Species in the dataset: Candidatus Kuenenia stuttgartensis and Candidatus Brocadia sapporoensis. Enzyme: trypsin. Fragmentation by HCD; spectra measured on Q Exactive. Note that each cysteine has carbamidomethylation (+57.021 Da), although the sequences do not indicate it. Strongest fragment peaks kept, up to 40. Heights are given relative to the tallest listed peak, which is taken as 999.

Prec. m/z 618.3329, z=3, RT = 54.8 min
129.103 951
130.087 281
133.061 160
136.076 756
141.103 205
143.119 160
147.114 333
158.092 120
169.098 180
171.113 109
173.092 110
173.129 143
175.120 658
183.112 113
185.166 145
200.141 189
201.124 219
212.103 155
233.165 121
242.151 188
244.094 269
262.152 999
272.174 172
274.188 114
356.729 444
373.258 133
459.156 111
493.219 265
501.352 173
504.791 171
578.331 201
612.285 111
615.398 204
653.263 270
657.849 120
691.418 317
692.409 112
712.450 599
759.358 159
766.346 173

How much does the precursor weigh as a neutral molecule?
Using (m/z − 1.00728) × 3, the mass is 1851.977 Da.

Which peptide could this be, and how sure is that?
DQSNHAILFDPNKVVR (confidence 99%)

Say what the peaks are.
  175.12 y1
  274.19 y2
  373.26 y3
  501.35 y4
  615.40 y5
  712.45 y6
  356.73 y6 2+
  244.09 b2
  653.26 b6
  766.35 b7
  158.09 y1-NH3

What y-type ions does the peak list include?
y1, y2, y3, y4, y5 and y6.

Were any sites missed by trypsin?
1, after K13.